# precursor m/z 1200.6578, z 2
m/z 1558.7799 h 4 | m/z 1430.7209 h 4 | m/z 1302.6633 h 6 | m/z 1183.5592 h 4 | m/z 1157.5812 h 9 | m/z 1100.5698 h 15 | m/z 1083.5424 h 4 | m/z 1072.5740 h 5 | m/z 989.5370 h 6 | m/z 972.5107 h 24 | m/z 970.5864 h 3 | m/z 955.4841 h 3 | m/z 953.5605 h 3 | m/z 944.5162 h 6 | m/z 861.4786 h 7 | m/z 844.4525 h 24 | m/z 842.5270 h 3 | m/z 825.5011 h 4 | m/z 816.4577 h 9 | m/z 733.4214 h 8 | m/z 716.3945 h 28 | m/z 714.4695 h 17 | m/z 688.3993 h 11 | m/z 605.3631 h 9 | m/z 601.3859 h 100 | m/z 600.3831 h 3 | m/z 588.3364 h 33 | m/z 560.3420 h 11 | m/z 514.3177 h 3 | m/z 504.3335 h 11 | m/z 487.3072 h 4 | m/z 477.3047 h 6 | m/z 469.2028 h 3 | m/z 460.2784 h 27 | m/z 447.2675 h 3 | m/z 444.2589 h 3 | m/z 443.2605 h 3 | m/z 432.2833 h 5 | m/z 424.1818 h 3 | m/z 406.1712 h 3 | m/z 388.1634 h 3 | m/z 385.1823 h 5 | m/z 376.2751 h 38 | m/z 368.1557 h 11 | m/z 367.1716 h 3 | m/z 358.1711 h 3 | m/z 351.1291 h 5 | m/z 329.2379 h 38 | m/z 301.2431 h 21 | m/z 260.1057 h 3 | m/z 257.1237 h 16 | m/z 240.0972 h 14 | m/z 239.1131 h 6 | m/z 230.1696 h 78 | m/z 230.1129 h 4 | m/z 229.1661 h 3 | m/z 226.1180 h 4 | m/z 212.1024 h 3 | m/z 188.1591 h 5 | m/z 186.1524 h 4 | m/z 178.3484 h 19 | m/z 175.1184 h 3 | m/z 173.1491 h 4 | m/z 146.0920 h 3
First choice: [+229.1629]-VMQQQQQTTQQQLPQK[+229.1629]
Reliability: 99%
Precursor mass error: +0.6 ppm
Intensity explained: 79%
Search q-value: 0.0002
Protein match: Splicing factor 3A subunit 1 (SF3A1, Q15459)
Location: 116-131
Species: Homo sapiens
Annotation:
- QT-H2O internal, 212.1024
- PQ internal, 226.1180
- QT internal, 230.1129
- tag ion, 230.1696
- QQ internal, 257.1237
- MQ internal, 260.1057
- a1, 301.2431
- b1, 329.2379
- QQT internal, 358.1711
- y1, 376.2751
- QQQ internal, 385.1823
- MQQ internal, 388.1634
- a2, 432.2833
- b2, 460.2784
- y2-NH3, 487.3072
- y2, 504.3335
- a3, 560.3420
- b3, 588.3364
- y3, 601.3859
- a4, 688.3993
- y4, 714.4695
- b4, 716.3945
- a5, 816.4577
- y5-NH3, 825.5011
- y5, 842.5270
- b5, 844.4525
- a6, 944.5162
- y6-NH3, 953.5605
- b6-NH3, 955.4841
- y6, 970.5864
- b6, 972.5107
- a7, 1072.5740
- b7-NH3, 1083.5424
- b7, 1100.5698
- b9, 1302.6633
- b10, 1430.7209
- b11, 1558.7799

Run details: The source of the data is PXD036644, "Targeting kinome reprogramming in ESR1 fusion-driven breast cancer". Organisms in this study: Homo sapiens and Mus musculus. The study profiles proteome, phosphoproteome and enriched kinome of estrogen receptor-positive breast cancer patient-derived xenograft tumors, including ESR1 fusion-driven models, to find kinase reprogramming that could be targeted. Tumors were compared in multiplexed TMT experiments with deep fractionation and by targeted kinobead assays. Proteolysis was carried out with trypsin. Acquisition details: instrument LTQ Orbitrap, fragmentation HCD.